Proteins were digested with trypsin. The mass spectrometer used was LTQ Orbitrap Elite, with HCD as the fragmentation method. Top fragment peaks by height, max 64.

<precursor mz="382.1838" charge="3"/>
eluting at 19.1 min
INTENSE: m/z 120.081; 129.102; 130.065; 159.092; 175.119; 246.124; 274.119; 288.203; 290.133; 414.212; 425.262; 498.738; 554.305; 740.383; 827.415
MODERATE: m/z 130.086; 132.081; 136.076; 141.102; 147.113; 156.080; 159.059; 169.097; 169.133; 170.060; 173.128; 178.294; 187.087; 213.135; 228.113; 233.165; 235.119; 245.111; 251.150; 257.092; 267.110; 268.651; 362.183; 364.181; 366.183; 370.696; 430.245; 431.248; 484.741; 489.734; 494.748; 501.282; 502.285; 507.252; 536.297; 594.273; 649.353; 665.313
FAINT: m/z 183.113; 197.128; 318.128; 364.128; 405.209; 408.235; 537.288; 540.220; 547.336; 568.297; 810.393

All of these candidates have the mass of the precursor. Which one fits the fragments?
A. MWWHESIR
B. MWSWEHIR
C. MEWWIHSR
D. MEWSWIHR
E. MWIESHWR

B
Matched b and y ion counts: 6 for A, 11 for B, 2 for C, 4 for D and 5 for E.

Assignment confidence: 99%
Interpreted peaks: 159.092 is Imm-W, 554.305 is y4, 498.738 is y7-17^2+, 425.262 is y3, 827.415 is y6, 740.383 is y5, 246.124 is int(WS-28), 290.133 is a2, 175.119 is y1, 414.212 is y6^2+, 288.203 is y2, 274.119 is int(WS), 362.183 is y5-17^2+, 370.696 is y5^2+, 213.135 is y3^2+, 536.297 is y4-18, 507.252 is y7^2+, 251.150 is int(HI), 267.110 is int(EH), 268.651 is y4-18^2+, 318.128 is b2, 408.235 is y3-17, 405.209 is y6-18^2+, 810.393 is y6-17, 540.220 is int(SWEH)